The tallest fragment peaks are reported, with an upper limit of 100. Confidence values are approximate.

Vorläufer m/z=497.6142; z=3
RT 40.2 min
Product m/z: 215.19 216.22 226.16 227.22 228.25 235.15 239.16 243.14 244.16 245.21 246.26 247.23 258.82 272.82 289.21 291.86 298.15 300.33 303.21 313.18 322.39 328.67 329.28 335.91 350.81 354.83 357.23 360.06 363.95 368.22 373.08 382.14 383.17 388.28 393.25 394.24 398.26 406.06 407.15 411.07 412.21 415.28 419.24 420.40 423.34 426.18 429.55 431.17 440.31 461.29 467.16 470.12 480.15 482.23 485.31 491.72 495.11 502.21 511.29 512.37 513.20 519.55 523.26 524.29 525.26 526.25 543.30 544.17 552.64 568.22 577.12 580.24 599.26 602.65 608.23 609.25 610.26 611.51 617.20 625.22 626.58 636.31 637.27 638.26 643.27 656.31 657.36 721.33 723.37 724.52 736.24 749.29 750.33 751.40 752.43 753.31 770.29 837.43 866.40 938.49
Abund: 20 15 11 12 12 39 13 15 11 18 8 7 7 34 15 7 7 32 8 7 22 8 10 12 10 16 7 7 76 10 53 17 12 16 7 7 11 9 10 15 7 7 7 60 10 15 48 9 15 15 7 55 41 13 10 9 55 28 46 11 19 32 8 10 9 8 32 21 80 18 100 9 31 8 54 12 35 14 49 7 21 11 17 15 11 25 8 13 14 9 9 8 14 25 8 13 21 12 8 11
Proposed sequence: PHFLILNGPNVNR
Confidence in the match: confident
Also possible: nothing close
Calculated mass: 1489.8154 Da
Error: +3.6 ppm
Bonds covered: 9 of 12
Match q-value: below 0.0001
Species: Bacillus subtilis
Observed mass: 1489.821 Da
Order not fixed by the main ion series: P1-H2, N12-R13
Ions assigned: 235.15 b2, 289.21 y2, 300.33 y5 2+, 328.67 y6 2+, 382.14 b3, 388.28 y3, 495.11 b9 2+ or b4, 502.21 y4, 552.64 b10 2+, 599.26 y5, 608.23 b5, 609.25 b5 13C, 656.31 y6, 657.36 y6 13C, 721.33 b6, 770.29 y7

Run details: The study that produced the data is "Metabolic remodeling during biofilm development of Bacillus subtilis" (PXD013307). The sample was sourced from Bacillus subtilis subsp. subtilis NCIB 3610 = ATCC 6051 = DSM 10. The digesting enzyme was trypsin. For these spectra the fragmentation method was HCD. Expect fragment mass errors of up to 0.5 m/z.